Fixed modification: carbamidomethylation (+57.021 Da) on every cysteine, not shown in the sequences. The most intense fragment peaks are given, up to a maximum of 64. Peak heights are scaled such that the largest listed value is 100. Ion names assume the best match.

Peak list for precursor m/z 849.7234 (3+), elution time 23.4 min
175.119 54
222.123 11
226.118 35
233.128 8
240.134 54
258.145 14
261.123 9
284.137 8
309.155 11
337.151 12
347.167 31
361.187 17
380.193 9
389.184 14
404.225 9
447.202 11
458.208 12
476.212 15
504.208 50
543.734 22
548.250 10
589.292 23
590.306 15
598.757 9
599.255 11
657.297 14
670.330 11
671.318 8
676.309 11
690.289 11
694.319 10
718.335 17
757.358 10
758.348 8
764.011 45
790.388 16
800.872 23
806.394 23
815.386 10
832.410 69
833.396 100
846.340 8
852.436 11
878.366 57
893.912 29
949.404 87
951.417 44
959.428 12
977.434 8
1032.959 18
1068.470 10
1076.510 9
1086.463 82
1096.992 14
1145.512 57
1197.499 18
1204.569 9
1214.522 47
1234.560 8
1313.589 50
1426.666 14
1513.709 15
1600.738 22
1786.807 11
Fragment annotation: 175.12 [y1 +R], 347.17 [y3 +GD], 476.21 [y4 +E], 589.29 [y5 +L], 718.34 [y6 +E], 878.37 [y7 +C], 949.40 [y8 +A], 1086.46 [y9 +H], 543.73 [y9^2], 1214.52 [y10 +Q], 1313.59 [y11 +V], 657.30 [y11^2], 1426.67 [y12 +I], 1513.71 [y13 +S], 757.36 [y13^2], 1600.74 [y14 +S], 800.87 [y14^2], 1786.81 [y15 +W], 893.91 [y15^2], 951.42 [y16^2 +D], 1032.96 [y17^2 +Y], 1068.47 [y18^2 +A], 1096.99 [y19^2 +G], 1145.51 [y20^2 +P], 764.01 [y20^3], 258.15 [b2 +KE], 1197.50 [y10-17], 598.76 [y10-18^2], 599.26 [y10-17^2], 240.13 [b2-18], 233.13 [b5-18^2], 226.12 [int. PGA], 389.18 [int. PGAY], 504.21 [int. PGAYD], 690.29 [int. PGAYDW]
Candidate sequences: {"KEPGAYDWSSIVQHACELEGDR": "secure, 99%"}
Modifications: only the fixed ones; Calculated mass: 2546.1496 Da; Matched intensity: 69%; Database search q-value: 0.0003

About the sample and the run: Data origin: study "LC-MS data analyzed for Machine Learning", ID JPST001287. Sampled organism(s): Mus musculus. Enzymatic digestion was performed using trypsin. The mass spectrometer used for acquisition was Q Exactive.